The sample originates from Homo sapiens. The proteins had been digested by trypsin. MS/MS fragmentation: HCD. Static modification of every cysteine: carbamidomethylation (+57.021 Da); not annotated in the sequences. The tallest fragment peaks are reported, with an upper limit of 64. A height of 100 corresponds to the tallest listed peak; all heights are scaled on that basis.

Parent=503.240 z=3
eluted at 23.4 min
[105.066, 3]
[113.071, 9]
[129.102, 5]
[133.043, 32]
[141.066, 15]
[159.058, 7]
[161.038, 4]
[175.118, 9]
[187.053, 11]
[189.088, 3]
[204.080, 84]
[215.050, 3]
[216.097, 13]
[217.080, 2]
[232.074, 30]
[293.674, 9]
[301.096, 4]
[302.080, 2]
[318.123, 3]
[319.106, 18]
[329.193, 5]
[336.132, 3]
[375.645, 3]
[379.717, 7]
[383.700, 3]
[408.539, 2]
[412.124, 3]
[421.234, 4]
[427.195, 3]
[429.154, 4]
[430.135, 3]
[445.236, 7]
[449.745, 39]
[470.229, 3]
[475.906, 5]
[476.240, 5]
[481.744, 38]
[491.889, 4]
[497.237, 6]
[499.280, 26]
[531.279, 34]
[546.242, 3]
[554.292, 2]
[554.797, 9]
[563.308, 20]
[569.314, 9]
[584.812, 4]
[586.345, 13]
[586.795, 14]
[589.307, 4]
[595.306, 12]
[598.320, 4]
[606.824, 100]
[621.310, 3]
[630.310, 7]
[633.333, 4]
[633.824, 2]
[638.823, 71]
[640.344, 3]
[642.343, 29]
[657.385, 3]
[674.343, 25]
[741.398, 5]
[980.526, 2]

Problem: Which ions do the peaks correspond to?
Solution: 175.118 (y1 +R) | 586.345 (y5) | 293.674 (y5++) | 657.385 (y6 +A) | 329.193 (y6++) | 379.717 (y7++ +T) | 481.744 (y9++ +GM[Oxidation]) | 531.279 (y10++ +V) | 595.306 (y11++ +Q) | 638.823 (y12++ +S) | 674.343 (y13++ +A) | 232.074 (b2 +CA) | 319.106 (b3 +S) | 569.314 (y5-NH3) | 741.398 (y7-NH3) | 449.745 (y9-CH4SO++) | 499.280 (y10-CH4SO++) | 563.308 (y11-CH4SO++) | 586.795 (y11-NH3++) | 606.824 (y12-CH4SO++) | 630.310 (y12-NH3++) | 642.343 (y13-CH4SO++) | 301.096 (b3-H2O) | 429.154 (b4-H2O) | 430.135 (b4-NH3) | 133.043 (a1) | 204.080 (a2) | 497.237 (p-H2O+++) | 216.097 (internal SQ)

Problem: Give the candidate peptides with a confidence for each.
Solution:
* CASQVGM[Oxidation]TAPGTRR (0.99)

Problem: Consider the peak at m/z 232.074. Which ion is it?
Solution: m/z 232.074 = b2; the first 2 residues (CA), charge 1+.